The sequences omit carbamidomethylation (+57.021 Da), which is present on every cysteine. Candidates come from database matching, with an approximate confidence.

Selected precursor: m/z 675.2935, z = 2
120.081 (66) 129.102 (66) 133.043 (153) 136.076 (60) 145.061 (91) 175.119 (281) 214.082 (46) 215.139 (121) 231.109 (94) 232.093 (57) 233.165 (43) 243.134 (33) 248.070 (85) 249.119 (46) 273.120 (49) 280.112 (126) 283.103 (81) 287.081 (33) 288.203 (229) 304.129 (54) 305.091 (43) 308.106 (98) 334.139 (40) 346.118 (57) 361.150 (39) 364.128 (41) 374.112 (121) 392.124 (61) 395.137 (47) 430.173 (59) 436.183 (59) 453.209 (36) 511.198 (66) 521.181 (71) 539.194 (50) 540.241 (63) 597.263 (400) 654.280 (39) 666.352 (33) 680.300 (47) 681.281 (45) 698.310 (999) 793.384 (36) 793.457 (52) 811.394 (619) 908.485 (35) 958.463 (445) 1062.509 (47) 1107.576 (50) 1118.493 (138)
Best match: SGSCFITGSYDR (99%)
Modifications: only the fixed ones
Monoisotopic mass: 1348.5718 Da
Backbone bonds with an ion: 9 of 11
From protein: Dynein assembly factor with WD repeat domains 1 (DAW1, Q8N136)
Residues: 103-114
Organism: Homo sapiens
Precursor neutral mass: 1348.572 Da
Order not fixed by the main ion series: S1-G2, Y10-D11
Ions assigned: 698.310 (y6+); 811.394 (y7+); 958.463 (y8+); 597.263 (y5+); 175.119 (y1+); 133.043 (Imm-C(cam)); 1118.493 (y9+); 280.112 (int. CF-CO); 374.112 (b4-H2O+); 215.139 (int. IT); 308.106 (int. CF); 145.061 (b2+); 248.070 (int. SC); 521.181 (b5-H2O+); 511.198 (a5+); 120.081 (Imm-F); 540.241 (y4+); 392.124 (b4+); 136.076 (Imm-Y); 436.183 (y3-NH3+); 232.093 (b3+); 539.194 (b5+); 273.120 (y2-NH3+); 395.137 (int. SCF); 680.300 (y6-H2O+); 214.082 (b3-H2O+); 681.281 (y6-NH3+); 305.091 (int. GSC); 364.128 (a4+); 793.384 (y7-H2O+); 453.209 (y3+); 287.081 (int. GSC-H2O)

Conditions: Species of origin: Homo sapiens. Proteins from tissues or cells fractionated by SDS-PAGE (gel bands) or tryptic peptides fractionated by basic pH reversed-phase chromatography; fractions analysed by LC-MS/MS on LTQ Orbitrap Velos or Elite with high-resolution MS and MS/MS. Proteins were subjected to digestion with trypsin. The fragments were produced by HCD.